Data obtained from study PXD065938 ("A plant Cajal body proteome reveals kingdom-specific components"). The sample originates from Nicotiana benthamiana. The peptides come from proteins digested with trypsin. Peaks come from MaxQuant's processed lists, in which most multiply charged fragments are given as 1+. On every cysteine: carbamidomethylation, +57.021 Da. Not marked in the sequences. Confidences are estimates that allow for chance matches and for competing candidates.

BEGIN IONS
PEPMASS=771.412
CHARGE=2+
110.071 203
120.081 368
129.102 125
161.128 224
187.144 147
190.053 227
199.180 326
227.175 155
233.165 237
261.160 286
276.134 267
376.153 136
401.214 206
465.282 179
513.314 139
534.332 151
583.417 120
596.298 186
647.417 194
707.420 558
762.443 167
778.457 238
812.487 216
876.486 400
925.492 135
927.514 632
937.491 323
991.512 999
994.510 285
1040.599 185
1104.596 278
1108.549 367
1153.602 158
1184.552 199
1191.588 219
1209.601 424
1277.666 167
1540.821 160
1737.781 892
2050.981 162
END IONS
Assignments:
  513.314 y4
  707.420 y6
  778.457 y7
  925.492 y8
  1153.602 y10
  276.134 b2
  1108.549 b10-H2O
  376.153 internal-DLM[+15.9949]
  120.081 Imm-F
Leading candidate: FQIDLM[+15.9949]APPPQLR - 99%
PTMs: oxidation on M6
Theoretical neutral mass: 1540.8072 Da
Bonds covered: 6 of 12
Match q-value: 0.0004
Residues whose order the peaks leave open: F1-Q2, D4-L5, P10-R13